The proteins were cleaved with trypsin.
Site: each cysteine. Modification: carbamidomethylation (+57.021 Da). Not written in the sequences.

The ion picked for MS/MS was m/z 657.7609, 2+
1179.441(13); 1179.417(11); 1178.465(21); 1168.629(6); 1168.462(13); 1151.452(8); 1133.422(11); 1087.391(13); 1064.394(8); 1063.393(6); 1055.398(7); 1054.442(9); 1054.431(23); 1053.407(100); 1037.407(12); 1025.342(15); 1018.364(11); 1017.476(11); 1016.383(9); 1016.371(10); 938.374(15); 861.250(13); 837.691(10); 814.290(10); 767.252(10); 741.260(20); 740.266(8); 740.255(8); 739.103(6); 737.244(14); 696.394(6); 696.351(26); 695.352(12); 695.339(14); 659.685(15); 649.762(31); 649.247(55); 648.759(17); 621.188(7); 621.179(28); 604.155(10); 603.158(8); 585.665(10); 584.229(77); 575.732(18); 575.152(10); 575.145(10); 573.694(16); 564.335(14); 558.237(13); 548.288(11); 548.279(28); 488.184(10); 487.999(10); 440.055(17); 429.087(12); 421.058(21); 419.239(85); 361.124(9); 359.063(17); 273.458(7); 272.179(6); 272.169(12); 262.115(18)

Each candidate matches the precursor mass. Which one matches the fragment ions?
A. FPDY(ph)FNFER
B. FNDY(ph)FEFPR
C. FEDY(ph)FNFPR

Chosen: B (FNDY(ph)FEFPR).

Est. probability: 99%
Fragment assignments: 262.12 is b_2; 272.17 is y_2; 359.06 is int DY(ph); 419.24 is y_3; 548.28 is y_4; 584.23 is y_8^2+; 603.16 is b_4-NH3; 648.76 is precursor-H2O^2+; 649.25 is precursor-NH3^2+; 695.35 is y_5; 767.25 is b_5; 938.37 is y_6; 1025.34 is b_7-H2O; 1053.41 is y_7